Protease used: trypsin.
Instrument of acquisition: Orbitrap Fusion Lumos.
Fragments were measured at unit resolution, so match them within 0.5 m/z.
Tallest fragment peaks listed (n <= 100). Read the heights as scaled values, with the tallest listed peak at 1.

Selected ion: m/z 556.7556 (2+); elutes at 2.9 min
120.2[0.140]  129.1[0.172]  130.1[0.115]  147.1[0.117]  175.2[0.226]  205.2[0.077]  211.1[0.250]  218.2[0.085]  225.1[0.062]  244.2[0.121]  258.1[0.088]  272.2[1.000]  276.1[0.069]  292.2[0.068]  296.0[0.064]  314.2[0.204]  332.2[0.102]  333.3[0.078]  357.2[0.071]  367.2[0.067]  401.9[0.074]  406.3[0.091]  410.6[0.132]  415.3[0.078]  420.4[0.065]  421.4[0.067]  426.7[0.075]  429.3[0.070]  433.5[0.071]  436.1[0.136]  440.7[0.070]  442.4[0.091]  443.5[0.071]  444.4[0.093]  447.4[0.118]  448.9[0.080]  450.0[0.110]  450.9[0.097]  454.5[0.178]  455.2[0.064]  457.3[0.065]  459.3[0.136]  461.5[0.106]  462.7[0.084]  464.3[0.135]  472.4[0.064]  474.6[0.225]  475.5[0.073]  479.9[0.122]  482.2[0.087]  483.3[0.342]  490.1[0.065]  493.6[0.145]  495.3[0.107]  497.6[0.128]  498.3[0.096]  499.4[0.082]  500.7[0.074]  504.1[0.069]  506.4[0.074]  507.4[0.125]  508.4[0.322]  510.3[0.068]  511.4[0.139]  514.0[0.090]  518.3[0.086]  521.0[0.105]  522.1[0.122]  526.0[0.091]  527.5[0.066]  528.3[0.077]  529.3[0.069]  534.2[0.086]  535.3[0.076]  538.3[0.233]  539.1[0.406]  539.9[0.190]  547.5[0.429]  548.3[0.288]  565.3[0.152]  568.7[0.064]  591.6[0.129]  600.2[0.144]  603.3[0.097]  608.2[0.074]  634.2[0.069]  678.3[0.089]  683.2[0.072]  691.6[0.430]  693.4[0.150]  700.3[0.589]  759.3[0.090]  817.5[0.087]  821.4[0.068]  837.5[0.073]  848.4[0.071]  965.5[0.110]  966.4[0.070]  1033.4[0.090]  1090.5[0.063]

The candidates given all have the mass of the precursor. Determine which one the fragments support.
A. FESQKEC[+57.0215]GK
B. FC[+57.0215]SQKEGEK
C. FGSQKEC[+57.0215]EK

Candidate C, FGSQKEC[+57.0215]EK. The number of matched b and y ions is 6 for A, 9 for B and 14 for C.

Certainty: 0.99
Annotated peaks: 129.1 y1-18 | 147.1 y1 | 205.2 b2 | 258.1 y2-18 | 276.1 y2 | 292.2 b3 | 420.4 b4 | 436.1 y3 | 483.3 y8(2+) | 547.5 precursor-18(2+) | 565.3 y4 | 693.4 y5 | 821.4 y6 | 837.5 b7 | 965.5 y8